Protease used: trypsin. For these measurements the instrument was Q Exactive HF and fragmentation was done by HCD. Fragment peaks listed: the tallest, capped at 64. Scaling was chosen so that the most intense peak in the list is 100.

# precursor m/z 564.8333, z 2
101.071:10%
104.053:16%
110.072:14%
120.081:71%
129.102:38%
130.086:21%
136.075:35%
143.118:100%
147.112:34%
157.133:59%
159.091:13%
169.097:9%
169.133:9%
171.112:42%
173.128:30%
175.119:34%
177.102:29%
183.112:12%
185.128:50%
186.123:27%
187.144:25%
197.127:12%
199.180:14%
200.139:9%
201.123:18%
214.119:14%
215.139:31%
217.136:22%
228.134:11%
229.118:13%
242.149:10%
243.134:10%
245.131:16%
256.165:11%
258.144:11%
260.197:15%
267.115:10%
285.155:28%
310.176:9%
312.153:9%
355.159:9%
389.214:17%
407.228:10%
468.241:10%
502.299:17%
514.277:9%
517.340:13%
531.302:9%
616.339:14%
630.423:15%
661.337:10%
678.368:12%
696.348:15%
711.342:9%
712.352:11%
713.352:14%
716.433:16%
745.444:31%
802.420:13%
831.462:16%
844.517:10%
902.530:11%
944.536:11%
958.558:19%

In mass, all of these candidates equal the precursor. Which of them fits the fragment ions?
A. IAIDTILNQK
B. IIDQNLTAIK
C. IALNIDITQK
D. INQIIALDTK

IAIDTILNQK, listed as A. Matches (b and y ions) = 8 for A, 2 for B, 4 for C and 2 for D.

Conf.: 0.99
Matched peaks:
m/z 101.07: imm Q
m/z 129.10: y(1)-H2O
m/z 130.09: y(1)-NH3
m/z 147.11: y(1)
m/z 157.13: a(2)
m/z 185.13: b(2)
m/z 258.14: y(2)-NH3
m/z 389.21: y(3)
m/z 407.23: y(7)-H2O++
m/z 502.30: y(4)
m/z 514.28: b(5)
m/z 716.43: y(6)
m/z 831.46: y(7)
m/z 944.54: y(8)